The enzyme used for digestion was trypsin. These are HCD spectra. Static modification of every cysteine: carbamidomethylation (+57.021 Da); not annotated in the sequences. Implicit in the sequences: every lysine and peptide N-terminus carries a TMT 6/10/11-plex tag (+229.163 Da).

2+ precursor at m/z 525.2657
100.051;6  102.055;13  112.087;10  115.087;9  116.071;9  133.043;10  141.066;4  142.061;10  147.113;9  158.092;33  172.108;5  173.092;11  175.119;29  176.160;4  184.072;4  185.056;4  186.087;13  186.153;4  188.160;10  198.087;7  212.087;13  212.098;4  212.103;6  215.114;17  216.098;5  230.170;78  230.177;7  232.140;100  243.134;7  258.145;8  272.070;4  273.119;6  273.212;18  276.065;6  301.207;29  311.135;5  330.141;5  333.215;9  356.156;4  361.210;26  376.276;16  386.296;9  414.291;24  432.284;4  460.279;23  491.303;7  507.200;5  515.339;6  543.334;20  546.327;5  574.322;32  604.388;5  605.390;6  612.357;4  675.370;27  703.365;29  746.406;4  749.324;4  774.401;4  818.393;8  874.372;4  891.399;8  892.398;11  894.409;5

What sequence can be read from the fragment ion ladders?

Since the precursor at m/z 525.2657 has charge 2+, its neutral mass is 1048.517 Da.

In the y series, reading runs from the C-terminus and begins at water plus a proton (19.018):
y1 175.119: +156.101 = R
y2 232.140: +57.021 = G
y4 507.200: +275.060 = maybe C(+57.02) + D; order not shown
y6 749.324: +242.124 = maybe E + L/I; order not shown
Subtract the last y ion from the whole peptide (MH+): 300.20 = A with the terminal +229.16

Series: b; read from: N-terminus; start: a proton (1.007):
b1 301.207: +300.200 = A with the terminal +229.16
b2 414.291: +113.084 = L/I
b3 543.334: +129.043 = E
b4 703.365: +160.031 = C(+57.02)
b5 818.393: +115.028 = D
Subtracting water and the last b ion from MH+: 213.12 = maybe G + R, or N + V; order not shown

The matched sequence, ALECDGR, has a theoretical mass of 1048.517 Da. The mass differences alone cannot distinguish L from I.

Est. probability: 0.99
Annotation:
102.055: immonium E
112.087: immonium R-NH3
133.043: immonium C(cam)
158.092: y1-NH3
175.119: y1
215.114: y2-NH3
230.170: cleaved tag
232.140: y2
243.134: int LE
273.212: a1
276.065: int CD
301.207: b1
330.141: y3-NH3
386.296: a2
414.291: b2
507.200: y4
515.339: a3
543.334: b3
675.370: a4
703.365: b4
749.324: y6
818.393: b5